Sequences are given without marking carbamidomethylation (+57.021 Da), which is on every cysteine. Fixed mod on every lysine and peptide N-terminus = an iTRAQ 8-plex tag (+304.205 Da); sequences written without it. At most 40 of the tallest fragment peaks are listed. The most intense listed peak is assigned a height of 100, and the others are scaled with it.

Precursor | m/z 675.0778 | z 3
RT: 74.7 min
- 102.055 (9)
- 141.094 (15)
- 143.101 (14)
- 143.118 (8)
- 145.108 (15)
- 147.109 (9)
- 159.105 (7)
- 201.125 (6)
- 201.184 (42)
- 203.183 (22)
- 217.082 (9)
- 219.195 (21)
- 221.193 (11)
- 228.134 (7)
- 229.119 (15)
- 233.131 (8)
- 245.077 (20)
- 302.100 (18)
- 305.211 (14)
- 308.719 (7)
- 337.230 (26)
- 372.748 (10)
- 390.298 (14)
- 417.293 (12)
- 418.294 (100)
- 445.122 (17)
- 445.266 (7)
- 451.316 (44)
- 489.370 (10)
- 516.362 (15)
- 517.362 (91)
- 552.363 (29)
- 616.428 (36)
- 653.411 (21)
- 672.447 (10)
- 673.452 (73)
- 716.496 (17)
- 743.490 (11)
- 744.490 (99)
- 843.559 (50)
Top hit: LVVGAVIDEGLTTK
Reliability: 0.99
Mods: only the fixed ones
Monoisotopic mass: 2022.2186 Da
Mass error: -3.5 ppm
Intensity explained: 70%
Cleavages seen: 9 of 13
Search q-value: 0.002
From protein: RCG48016, isoform CRA_c (C1h11orf98, A6HZX0)
Position in protein: 35-48
Measured neutral mass: 2022.212 Da
Residues whose order the peaks leave open: I7-L11
Assignments:
- 102.055 (9) imm. E
- 141.094 (15) none
- 143.101 (14) none
- 143.118 (8) none
- 145.108 (15) none
- 147.109 (9) none
- 159.105 (7) none
- 201.125 (6) internal-ID-28
- 201.184 (42) none
- 203.183 (22) none
- 217.082 (9) internal-DE-28
- 219.195 (21) none
- 221.193 (11) none
- 228.134 (7) internal-VGA
- 229.119 (15) internal-ID
- 233.131 (8) none
- 245.077 (20) internal-DE
- 302.100 (18) internal-DEG
- 305.211 (14) tag ion
- 308.719 (7) none
- 337.230 (26) none
- 372.748 (10) none
- 390.298 (14) a1
- 417.293 (12) none
- 418.294 (100) b1
- 445.122 (17) none
- 445.266 (7) none
- 451.316 (44) y1
- 489.370 (10) a2
- 516.362 (15) none
- 517.362 (91) b2
- 552.363 (29) y2
- 616.428 (36) b3
- 653.411 (21) y3
- 672.447 (10) none
- 673.452 (73) b4
- 716.496 (17) a5
- 743.490 (11) none
- 744.490 (99) b5
- 843.559 (50) b6

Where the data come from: Origin (species): Rattus rattus. Proteins were cut into peptides with trypsin. Fragment spectra were generated by HCD and measured on LTQ Orbitrap Velos.